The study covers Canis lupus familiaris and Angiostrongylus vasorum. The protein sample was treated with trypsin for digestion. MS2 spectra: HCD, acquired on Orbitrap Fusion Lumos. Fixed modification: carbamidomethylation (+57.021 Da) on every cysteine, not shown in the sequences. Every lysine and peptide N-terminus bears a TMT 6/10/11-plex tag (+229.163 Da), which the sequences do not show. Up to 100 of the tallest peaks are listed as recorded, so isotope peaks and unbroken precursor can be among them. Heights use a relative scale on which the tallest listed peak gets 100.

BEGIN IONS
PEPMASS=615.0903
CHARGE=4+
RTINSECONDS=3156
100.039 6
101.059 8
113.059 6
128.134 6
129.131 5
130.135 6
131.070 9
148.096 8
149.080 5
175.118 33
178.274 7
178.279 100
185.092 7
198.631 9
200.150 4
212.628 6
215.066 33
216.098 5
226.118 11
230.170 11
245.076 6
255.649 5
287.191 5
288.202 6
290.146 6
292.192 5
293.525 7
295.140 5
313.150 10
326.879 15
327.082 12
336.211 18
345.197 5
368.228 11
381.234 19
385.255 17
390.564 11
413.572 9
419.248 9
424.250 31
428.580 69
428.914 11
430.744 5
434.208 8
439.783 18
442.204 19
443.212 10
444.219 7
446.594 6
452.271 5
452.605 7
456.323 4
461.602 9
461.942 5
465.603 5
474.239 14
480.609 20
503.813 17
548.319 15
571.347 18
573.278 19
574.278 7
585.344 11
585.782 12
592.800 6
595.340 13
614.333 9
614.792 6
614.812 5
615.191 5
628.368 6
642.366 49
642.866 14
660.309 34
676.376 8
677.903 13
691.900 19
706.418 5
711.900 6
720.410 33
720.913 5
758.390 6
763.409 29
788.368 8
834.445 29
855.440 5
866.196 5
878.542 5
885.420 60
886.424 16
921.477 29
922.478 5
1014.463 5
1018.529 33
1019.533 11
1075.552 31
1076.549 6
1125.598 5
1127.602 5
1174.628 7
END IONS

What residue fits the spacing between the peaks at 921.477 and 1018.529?
The gap equals 97.052 and corresponds to proline (P), which has a residue mass of 97.053.

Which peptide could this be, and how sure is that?
GHPKQYNVGPSASQYPLR, probability 99%

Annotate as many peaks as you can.
- 128.134: tag reporter
- 129.131: tag reporter
- 130.135: tag reporter
- 175.118: y1+
- 185.092: internal PS
- 212.628: b2++
- 216.098: internal SQ
- 230.170: tag ion
- 287.191: b1+
- 288.202: y2+
- 293.525: b4+++
- 313.150: internal GPSA
- 336.211: b5+++
- 368.228: y3-NH3+
- 385.255: y3+
- 390.564: b6+++
- 424.250: b2+
- 428.580: b7+++
- 428.914: b7+++ iso1
- 439.783: b4++
- 461.602: b8+++
- 480.609: b9+++
- 503.813: b5++
- 548.319: y4+
- 585.344: b6++
- 642.366: b7++
- 642.866: b7++ iso1
- 676.376: y5+
- 691.900: b8++
- 711.900: b9-NH3++
- 720.410: b9++
- 720.913: b9++ iso1
- 763.409: y6+
- 834.445: y7+
- 921.477: y8+
- 922.478: y8+ iso1
- 1018.529: y9+
- 1019.533: y9+ iso1
- 1075.552: y10+
- 1076.549: y10+ iso1
- 1174.628: y11+

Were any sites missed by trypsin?
1, located after K4.